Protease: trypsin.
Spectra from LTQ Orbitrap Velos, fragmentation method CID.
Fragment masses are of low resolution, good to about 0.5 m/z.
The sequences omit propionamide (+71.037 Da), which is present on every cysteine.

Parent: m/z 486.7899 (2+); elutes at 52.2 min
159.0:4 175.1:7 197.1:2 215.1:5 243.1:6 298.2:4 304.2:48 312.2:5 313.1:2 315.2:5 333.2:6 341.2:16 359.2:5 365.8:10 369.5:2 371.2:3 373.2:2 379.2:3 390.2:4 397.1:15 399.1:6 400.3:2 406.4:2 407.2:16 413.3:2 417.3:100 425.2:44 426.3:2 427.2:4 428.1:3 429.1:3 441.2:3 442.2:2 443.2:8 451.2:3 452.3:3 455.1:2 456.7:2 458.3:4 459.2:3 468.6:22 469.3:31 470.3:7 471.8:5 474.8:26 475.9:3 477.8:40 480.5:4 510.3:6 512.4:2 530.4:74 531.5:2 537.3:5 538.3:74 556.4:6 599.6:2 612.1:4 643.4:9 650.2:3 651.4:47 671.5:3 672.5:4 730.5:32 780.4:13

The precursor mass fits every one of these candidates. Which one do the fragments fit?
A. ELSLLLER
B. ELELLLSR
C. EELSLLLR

Best fit: A

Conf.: 0.99
Annotation: y1 at 175.1, a2 at 215.1, b2 at 243.1, y2 at 304.2, b3-H2O at 312.2, y6++ at 365.8, y3 at 417.3, b4-H2O at 425.2, b4-H2O isotope at 426.3, b4 at 443.2, precursor-H2O++ at 477.8, y4-H2O at 512.4, y4 at 530.4, y4 isotope at 531.5, b5-H2O at 538.3, b5 at 556.4, y5 at 643.4, b6-H2O at 651.4, y6 at 730.5, b7-H2O at 780.4